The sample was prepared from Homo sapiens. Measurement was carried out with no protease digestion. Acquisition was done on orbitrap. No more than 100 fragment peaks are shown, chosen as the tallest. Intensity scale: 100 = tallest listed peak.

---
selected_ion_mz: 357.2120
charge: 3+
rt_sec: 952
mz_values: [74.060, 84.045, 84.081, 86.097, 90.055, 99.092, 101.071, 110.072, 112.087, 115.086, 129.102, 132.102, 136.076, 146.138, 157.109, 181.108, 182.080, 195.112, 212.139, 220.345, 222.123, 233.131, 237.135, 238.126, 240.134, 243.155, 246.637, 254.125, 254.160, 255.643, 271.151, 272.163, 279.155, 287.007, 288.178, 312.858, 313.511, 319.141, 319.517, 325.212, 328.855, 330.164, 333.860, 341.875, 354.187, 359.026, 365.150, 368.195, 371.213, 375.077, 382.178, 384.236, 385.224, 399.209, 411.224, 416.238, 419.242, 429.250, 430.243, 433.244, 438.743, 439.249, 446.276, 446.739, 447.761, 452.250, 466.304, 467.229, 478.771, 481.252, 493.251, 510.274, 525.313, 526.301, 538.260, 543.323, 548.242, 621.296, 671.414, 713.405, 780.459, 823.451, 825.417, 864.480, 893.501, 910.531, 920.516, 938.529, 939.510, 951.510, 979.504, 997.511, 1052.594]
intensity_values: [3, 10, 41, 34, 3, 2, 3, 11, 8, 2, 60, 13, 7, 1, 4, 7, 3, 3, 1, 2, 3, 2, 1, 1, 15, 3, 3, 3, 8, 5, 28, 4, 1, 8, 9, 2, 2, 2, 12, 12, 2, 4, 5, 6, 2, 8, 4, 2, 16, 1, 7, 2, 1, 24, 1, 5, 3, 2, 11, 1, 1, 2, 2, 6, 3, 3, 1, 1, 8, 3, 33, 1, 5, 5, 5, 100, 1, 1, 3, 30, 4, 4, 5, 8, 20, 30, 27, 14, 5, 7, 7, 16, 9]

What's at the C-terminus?
L/I, that is, leucine or isoleucine.

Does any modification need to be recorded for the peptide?
No, none.

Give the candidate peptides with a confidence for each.
RNQKPRGTL
Probability: 0.99

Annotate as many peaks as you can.
74.060 [immonium T] | 84.045 [immonium Q-NH3] | 84.081 [immonium K-NH3] | 86.097 [immonium L/I] | 101.071 [immonium Q] | 112.087 [immonium R-NH3] | 132.102 [y(1)+] | 243.155 [a(2)+] | 254.125 [b(2)-NH3+] | 255.643 [b(4)-NH3++] | 271.151 [b(2)+] | 272.163 [y(5)++] | 371.213 [a(3)+] | 382.178 [b(3)-NH3+] | 399.209 [b(3)+] | 419.242 [b(7)++] | 429.250 [y(4)-NH3+] | 446.276 [y(4)+] | 510.274 [b(4)-NH3+] | 525.313 [y(5)-H2O+] | 526.301 [y(5)-NH3+] | 543.323 [y(5)+] | 671.414 [y(6)+] | 780.459 [b(6)+] | 910.531 [a(8)+] | 920.516 [b(8)-H2O+] | 938.529 [b(8)+]

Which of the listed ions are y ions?
y1, y4, y5 and y6.